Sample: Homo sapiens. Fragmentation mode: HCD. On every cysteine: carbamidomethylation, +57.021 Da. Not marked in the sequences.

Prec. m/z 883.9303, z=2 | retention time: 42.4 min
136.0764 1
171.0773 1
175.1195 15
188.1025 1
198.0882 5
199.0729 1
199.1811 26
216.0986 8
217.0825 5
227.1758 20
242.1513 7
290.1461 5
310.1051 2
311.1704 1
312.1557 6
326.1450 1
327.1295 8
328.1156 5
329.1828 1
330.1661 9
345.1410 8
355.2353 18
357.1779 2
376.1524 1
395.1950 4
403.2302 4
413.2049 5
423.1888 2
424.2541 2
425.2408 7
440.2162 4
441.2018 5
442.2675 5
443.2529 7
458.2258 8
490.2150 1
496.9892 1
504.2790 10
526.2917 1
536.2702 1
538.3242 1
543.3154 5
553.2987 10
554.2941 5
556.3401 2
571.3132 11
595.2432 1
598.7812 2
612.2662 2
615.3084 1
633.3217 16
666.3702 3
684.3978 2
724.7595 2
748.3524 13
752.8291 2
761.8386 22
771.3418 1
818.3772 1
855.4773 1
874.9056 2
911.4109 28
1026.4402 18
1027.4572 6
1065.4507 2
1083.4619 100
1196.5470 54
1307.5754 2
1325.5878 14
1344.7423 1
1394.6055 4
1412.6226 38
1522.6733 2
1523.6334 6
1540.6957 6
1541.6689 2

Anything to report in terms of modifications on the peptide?
No.

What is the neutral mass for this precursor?
Subtract 1.00728 from the m/z and multiply the result by 2: 1765.846 Da.

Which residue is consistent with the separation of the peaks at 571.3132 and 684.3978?
The gap equals 113.0846 and corresponds to leucine or isoleucine (L/I), which has a residue mass of 113.0841.

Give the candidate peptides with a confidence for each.
LLQSEIGDYDETLDR (99%)

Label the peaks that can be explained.
136.08 → imm(Y)
175.12 → y1
188.10 → internal-QS-CO
198.09 → internal-QS-H2O
199.07 → internal-SE-H2O
199.18 → a2
216.10 → internal-QS
217.08 → internal-SE
227.18 → b2
242.15 → internal-LQ
290.15 → y2
311.17 → internal-LQS-H2O
312.16 → internal-SEI-H2O
327.13 → internal-QSE-H2O
329.18 → internal-LQS
330.17 → internal-SEI
345.14 → internal-QSE
355.24 → b3
403.23 → y3
424.25 → b4-H2O
425.24 → b4-NH3
442.27 → b4
458.23 → internal-LQSE
504.28 → y4
543.32 → a5
553.30 → b5-H2O
571.31 → b5
598.78 → y10 2+
615.31 → y5-H2O
633.32 → y5
684.40 → b6
748.35 → y6
761.84 → y13-H2O 2+
818.38 → y14-H2O 2+
911.41 → y7
1026.44 → y8
1065.45 → y9-H2O
1083.46 → y9
1196.55 → y10
1307.58 → y11-H2O
1325.59 → y11
1394.61 → y12-H2O
1412.62 → y12
1522.67 → y13-H2O
1540.70 → y13

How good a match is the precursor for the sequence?
Error in ppm: +5.1 (calculated m/z 883.9258).

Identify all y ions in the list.
y1, y2, y3, y4, y5, y6, y7, y8, y9, y10, y11, y12 and y13.

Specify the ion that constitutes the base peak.
The peak at m/z 1083.4619 is the ion y9, which here means the last 9 residues (GDYDETLDR), charge 1+.

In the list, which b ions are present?
b2, b3, b4, b5 and b6.